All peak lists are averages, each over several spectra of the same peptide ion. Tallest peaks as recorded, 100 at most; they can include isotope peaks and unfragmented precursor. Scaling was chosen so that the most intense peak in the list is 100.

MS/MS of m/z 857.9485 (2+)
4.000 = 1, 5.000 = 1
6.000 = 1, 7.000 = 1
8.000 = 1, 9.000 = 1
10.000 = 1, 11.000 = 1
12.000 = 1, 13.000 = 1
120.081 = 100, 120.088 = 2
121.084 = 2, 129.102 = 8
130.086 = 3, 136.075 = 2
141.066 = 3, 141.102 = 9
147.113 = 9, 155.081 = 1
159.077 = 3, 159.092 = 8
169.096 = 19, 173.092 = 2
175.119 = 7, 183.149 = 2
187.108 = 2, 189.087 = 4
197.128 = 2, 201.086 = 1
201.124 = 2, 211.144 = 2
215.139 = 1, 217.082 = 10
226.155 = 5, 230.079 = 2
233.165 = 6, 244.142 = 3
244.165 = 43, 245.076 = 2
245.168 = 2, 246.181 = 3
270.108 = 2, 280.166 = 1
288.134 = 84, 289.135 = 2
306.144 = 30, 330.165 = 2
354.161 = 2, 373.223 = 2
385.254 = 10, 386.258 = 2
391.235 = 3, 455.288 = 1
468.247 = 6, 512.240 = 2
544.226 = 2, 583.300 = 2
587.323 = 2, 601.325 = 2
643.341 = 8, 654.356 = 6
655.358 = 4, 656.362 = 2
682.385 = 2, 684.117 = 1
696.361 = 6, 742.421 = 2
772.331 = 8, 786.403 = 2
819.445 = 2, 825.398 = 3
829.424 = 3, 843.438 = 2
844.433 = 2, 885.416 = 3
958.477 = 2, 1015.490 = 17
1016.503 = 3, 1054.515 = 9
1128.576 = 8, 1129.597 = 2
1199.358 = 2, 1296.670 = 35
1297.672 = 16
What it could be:
#1 GTFLPAIGEIDELDPK | firm, 99%
Theoretical neutral mass: 1713.8825 Da | Matched intensity: 76% | Bond coverage: 10 of 15 | Protein: 2-oxoglutarate dehydrogenase E1 component (sucA, P0AFG3) | Protein positions: 797-812
Fragment assignments:
120.081,imm. F
121.084,imm. F 13C
129.102,y1-H2O
130.086,y1-NH3
141.066,b2-H2O
141.102,internal PA-CO
147.113,y1
159.077,b2
169.096,internal PA
183.149,internal LP-CO
211.144,internal LP
217.082,internal DE-CO
226.155,y2-H2O
244.165,y2
245.076,internal DE
245.168,y2 13C
288.134,b3-H2O
289.135,b3-H2O 13C
306.144,b3
468.247,internal PAIGE
583.300,y5-H2O
587.323,b6
601.325,y5
682.385,b7-H2O
696.361,y13-H2O^2
829.424,y7
958.477,y8
1015.490,y9
1016.503,y9 13C
1128.576,y10
1129.597,y10 13C
1296.670,y12
1297.672,y12 13C

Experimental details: Taxon: Escherichia coli. The peptide ions were fragmented by HCD.